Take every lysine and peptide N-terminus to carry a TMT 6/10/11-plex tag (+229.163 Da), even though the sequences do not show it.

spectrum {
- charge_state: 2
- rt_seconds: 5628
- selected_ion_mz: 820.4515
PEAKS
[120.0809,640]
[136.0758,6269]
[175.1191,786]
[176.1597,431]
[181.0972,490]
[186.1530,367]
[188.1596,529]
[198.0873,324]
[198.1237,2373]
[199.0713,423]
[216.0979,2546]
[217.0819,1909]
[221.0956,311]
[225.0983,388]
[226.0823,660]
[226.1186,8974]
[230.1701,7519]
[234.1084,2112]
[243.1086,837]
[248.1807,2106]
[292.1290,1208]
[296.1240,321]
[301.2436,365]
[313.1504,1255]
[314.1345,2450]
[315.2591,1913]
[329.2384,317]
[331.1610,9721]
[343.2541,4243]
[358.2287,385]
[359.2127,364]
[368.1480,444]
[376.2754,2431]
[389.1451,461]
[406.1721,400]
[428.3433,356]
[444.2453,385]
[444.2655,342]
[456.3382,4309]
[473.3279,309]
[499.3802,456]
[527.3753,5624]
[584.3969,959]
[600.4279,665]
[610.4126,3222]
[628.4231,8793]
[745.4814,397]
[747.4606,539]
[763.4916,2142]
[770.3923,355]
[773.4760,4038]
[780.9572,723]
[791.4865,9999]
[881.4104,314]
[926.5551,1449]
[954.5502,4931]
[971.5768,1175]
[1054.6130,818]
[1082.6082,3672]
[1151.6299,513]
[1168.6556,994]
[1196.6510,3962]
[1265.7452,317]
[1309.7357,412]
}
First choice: ILATYYQNLPQS - confident
Monoisotopic mass: 1638.8820 Da | Mass error: +3.9 ppm | Matched intensity: 86% | Bonds covered: 10 of 11 | Measured neutral mass: 1638.888 Da
Ions assigned:
136.0758 immonium Y
198.1237 internal PQ-CO
216.0979 y2-H2O
217.0819 y2-NH3
226.1186 internal PQ
230.1701 intact tag
234.1084 y2
243.1086 internal QN
292.1290 internal YQ
313.1504 y3-H2O
314.1345 y3-NH3
315.2591 a1
331.1610 y3
343.2541 b1
406.1721 internal YQN
428.3433 a2
444.2453 y4
456.3382 b2
499.3802 a3
527.3753 b3
600.4279 a4
610.4126 b4-H2O
628.4231 b4
763.4916 a5
773.4760 b5-H2O
791.4865 b5
926.5551 a6
954.5502 b6
1054.6130 a7
1082.6082 b7
1168.6556 a8
1196.6510 b8
1309.7357 b9

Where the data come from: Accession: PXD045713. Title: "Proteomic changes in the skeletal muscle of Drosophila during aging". Sample: Drosophila melanogaster. The sample: run type: fraction series; strain: w1118; material: thorax (skeletal muscle), male; mixed conditions: age 1 week and 8 weeks; fraction: 13. Digestion enzyme: trypsin. Mass spectrometer: Orbitrap Fusion. Fragmentation method: HCD.